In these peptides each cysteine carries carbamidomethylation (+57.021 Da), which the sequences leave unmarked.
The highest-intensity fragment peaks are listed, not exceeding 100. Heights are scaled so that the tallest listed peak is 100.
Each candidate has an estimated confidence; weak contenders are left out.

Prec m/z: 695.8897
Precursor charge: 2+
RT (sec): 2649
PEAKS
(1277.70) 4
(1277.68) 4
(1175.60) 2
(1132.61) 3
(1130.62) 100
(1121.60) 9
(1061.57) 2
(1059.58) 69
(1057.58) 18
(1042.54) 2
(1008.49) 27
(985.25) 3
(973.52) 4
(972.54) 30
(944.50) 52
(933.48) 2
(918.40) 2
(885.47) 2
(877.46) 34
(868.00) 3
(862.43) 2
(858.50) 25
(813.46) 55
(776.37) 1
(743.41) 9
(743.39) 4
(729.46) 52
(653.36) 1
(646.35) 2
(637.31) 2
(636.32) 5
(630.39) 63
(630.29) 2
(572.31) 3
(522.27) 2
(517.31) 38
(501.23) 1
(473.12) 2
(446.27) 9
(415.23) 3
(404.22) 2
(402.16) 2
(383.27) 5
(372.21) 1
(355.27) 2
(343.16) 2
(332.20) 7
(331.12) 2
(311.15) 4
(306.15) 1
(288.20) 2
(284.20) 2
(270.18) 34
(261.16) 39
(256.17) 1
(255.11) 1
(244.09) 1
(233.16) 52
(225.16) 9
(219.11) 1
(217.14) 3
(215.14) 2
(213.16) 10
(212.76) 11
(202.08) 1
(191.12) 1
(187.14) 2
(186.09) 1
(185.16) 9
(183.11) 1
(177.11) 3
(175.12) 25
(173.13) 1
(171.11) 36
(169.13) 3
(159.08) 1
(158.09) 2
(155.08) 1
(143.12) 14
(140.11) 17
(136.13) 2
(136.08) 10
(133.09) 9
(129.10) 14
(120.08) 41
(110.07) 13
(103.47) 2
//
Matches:
  IFASNEVIAK(+56.03)SR (prob. 90%)
Modifications: propionylation on K10; Error: +2.3 ppm; Bond coverage: 10 of 11; Protein match: Large ribosomal subunit protein eL20A (RPL20A, P0CX23); Stretches of unproven order: K10-S11
Fragment matches:
- 120.08: immonium F
- 158.09: y1-NH3
- 159.08: internal AS
- 175.12: y1
- 185.16: internal VI-CO
- 191.12: internal FA-CO
- 202.08: internal SN
- 213.16: internal VI
- 219.11: internal FA
- 233.16: a2
- 244.09: internal NE
- 256.17: internal AK(+56.03)
- 261.16: b2
- 284.20: internal VIA
- 306.15: internal FAS
- 331.12: internal SNE
- 332.20: b3
- 343.16: internal NEV
- 402.16: internal ASNE
- 446.27: y3
- 517.31: y4
- 630.39: y5
- 729.46: y6
- 858.50: y7
- 972.54: y8
- 1042.54: y9-NH3
- 1059.58: y9
- 1130.62: y10
- 1277.68: y11

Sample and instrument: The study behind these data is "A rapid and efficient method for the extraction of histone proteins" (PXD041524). The origin of the sample is Saccharomyces cerevisiae. For digestion, trypsin was used. Acquisition was done on Q Exactive HF.